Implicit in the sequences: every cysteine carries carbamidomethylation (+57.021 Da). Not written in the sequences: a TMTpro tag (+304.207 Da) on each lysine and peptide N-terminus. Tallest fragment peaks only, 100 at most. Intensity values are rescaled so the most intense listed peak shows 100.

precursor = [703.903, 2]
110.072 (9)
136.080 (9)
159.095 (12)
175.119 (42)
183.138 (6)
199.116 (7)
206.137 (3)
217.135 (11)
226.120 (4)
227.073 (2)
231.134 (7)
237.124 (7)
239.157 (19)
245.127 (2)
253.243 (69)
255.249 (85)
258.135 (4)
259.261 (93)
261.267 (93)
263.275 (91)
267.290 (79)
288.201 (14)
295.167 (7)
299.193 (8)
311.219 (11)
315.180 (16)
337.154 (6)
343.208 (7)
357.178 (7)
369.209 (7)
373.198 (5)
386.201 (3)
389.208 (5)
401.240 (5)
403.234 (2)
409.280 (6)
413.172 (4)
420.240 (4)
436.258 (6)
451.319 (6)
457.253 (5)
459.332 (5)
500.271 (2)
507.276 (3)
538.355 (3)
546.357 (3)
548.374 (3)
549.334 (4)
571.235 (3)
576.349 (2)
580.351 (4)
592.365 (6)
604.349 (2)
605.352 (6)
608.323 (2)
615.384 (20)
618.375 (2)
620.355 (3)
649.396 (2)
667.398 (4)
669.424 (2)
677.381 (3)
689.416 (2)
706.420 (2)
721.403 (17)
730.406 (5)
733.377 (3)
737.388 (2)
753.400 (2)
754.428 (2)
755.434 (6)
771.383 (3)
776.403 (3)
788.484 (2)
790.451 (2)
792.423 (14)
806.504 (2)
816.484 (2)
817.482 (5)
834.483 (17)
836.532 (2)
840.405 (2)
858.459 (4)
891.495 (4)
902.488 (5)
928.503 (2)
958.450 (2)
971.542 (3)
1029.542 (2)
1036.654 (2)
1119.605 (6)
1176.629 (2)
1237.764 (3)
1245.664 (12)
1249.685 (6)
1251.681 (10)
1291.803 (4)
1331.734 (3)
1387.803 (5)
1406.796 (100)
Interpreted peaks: y1 +R at 175.12, y2 +L at 288.20, y3 +D at 403.23, y5 +VL at 615.38, y6 +D at 730.41, y7 +Q at 858.46, y8 +L at 971.54, b1 +M at 436.26, b2 +L at 549.33, b4 +QD at 792.42, b5 +V at 891.50, b7 +LD at 1119.61, y3-NH3 at 386.20, y5-H2O^2 at 299.19, a3 at 649.40, prec at 1406.80
Plausible peptides:
- MLQDVLDLR (good, 85%)
Modified residues: only the fixed ones
Elemental formula: C55[13C]7H108N14[15N]2O18S
Precursor neutral mass: 1405.791 Da
Peptide ends: one end was not made by the enzyme
Residues the ladder does not order: none

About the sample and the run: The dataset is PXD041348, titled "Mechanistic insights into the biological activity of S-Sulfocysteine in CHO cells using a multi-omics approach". Organism: Cricetulus griseus. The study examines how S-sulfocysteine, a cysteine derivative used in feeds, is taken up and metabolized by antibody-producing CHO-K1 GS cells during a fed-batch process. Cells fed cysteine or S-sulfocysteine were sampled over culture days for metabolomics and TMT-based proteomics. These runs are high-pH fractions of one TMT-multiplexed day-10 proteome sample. Cell pellets lysed in RIPA, reduced/alkylated, on-bead trypsin digestion (KingFisher), TMTpro 16plex labeling, mixed, high-pH reversed-phase fractionation; nanoLC on Aurora C18 column with timsTOF Pro in DDA-PASEF positive mode. Proteolysis was carried out with trypsin. What were the spectra measured on? timsTOF Pro.